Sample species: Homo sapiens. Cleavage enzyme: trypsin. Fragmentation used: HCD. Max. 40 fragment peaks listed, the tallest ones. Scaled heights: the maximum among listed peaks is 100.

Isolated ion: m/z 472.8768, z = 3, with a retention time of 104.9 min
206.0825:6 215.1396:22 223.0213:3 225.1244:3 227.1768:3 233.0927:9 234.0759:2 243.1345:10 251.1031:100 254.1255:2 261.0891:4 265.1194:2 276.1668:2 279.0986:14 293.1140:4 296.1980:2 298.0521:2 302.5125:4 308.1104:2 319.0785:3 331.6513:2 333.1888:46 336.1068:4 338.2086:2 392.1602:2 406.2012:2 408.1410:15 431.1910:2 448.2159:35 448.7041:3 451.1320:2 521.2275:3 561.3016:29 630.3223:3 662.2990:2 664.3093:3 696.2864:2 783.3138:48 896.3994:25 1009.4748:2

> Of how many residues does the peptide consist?
Residues: 11.

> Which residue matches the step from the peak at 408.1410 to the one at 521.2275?
Measured gap 113.0865 versus residue mass 113.0841: a match to leucine or isoleucine (L/I).

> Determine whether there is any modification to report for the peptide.
Yes. To report: cysteinylation on C6.

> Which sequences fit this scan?
DYELLC(+119.00)LDGTR (fairly high)

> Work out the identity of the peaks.
mz,ion
251.1031,a2
783.3138,y6
333.1888,y3
448.2159,y4
561.3016,y5
896.3994,y7
215.1396,EL-CO internal
408.1410,b3
279.0986,b2
243.1345,EL internal
293.1140,YE internal
336.1068,LC(+119.00) internal
261.0891,b2-H2O
227.1768,LL internal
448.7041,y7 2+
225.1244,EL-H2O internal
521.2275,b4
265.1194,YE-CO internal
276.1668,y2
1009.4748,y8
406.2012,YEL internal
392.1602,y6 2+
451.1320,C(+119.00)LD internal
431.1910,y4-NH3
308.1104,LC(+119.00)-CO internal

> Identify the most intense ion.
m/z 251.1031 is identified as a2, representing the first 2 residues (DY), charge 1+, minus CO.

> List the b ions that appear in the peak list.
b2, b3 and b4.

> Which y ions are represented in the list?
y2, y3, y4, y5, y6, y7 and y8.